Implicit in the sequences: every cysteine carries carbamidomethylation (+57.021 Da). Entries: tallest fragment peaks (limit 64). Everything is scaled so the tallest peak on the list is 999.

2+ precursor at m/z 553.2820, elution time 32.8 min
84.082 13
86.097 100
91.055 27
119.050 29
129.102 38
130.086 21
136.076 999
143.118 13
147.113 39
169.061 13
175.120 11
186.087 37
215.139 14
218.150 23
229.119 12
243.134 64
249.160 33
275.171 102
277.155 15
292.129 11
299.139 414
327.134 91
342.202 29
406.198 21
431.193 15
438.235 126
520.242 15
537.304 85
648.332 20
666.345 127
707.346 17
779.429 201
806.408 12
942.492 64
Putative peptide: YYIEVYGAK - 0.99
Modifications: none
Monoisotopic mass: 1104.5492 Da
Precursor mass error: +0.3 ppm
Backbone bonds with an ion: 8 of 8
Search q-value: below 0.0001
Protein: Matrix-associated zinc metalloprotease FibA (fibA, Q1CZD2)
Species: Myxococcus xanthus
Fragment ions: immonium K-17 = 84.082; immonium L/I = 86.097; y1-18 = 129.102; y1-17 = 130.086; immonium Y = 136.076; y1 = 147.113; internal IE-28 = 215.139; y2 = 218.150; internal EV = 229.119; internal IE = 243.134; internal YI-28 = 249.160; y3 = 275.171; internal YI = 277.155; internal YGA = 292.129; a2 = 299.139; b2 = 327.134; internal IEV = 342.202; internal YIE = 406.198; y4 = 438.235; y5 = 537.304; y6-18 = 648.332; y6 = 666.345; y7 = 779.429; y8 = 942.492

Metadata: The sample material stems from Myxococcus xanthus DK 1622. Recorded for this sample: strain: DK1622 derivative. The proteins were cleaved with trypsin. Mass spectrometer used: Q Exactive.